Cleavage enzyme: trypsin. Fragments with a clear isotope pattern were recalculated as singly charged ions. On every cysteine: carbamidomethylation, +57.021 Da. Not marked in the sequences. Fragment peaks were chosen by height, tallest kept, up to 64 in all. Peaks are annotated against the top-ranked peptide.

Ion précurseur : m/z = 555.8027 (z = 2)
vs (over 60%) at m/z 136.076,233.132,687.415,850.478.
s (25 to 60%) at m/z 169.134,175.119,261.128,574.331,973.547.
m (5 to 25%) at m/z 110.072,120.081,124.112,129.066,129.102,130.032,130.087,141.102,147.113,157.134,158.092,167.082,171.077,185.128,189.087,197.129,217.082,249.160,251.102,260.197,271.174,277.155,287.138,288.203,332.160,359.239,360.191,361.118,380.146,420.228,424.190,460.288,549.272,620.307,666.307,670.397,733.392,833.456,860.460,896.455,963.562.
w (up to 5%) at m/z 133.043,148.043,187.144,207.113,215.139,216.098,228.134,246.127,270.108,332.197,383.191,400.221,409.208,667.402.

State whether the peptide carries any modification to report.
Yes, the peptide has oxidation on M1.

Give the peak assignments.
Imm-Y at 136.076, y7 at 850.478, a2 at 233.132, y6 at 687.415, y1 at 175.119, y5 at 574.331, b2 at 261.128, b3 at 424.190, b3-CH4SO at 360.191, y8 at 963.562, internal-LY-CO at 249.160, y4 at 460.288, b2-CH4SO at 197.129, y2-NH3 at 271.174, internal-LY at 277.155, y7-NH3 at 833.456, y3 at 359.239, internal-AI-CO at 157.134, y2 at 288.203, internal-AI at 185.128, y1-NH3 at 158.092, internal-NT at 216.098, internal-LN at 228.134, internal-LNTA at 400.221

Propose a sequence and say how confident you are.
M(ox)LYLNTAIR (99%)